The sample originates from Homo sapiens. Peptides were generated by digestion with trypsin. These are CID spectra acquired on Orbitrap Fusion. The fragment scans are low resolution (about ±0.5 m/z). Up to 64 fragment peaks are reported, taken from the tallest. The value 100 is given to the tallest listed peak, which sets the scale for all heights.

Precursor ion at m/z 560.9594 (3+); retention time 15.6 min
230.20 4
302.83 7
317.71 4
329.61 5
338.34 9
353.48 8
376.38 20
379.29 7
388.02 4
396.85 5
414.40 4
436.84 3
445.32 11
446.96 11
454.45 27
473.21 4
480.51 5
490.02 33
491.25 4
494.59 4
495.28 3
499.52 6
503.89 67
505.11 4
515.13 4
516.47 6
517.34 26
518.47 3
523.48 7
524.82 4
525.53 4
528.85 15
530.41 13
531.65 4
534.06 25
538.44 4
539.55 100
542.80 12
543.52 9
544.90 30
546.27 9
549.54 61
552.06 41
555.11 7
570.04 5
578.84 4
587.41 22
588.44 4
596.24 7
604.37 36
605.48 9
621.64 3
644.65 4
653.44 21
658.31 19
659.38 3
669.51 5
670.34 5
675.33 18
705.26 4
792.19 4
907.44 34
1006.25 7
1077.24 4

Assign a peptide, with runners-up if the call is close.
[TMT6plex]-EQM[Oxidation]ASDVANNK[TMT6plex] (prob. 99%)

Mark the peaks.
376.38 [y1]; 490.02 [y2]; 604.37 [y3]; 675.33 [y4]; 338.34 [y4++]; 705.26 [b4]; 353.48 [b4++]; 396.85 [b5++]; 907.44 [b6]; 454.45 [b6++]; 503.89 [b7++]; 539.55 [b8++]; 596.24 [b9++]; 658.31 [y4-NH3]; 530.41 [b8-H2O++]; 445.32 [y6++ or b6-H2O++]; 587.41 [b9-H2O++ or y3-NH3]; 605.48 [y3 13C]; 659.38 [y4-NH3 13C]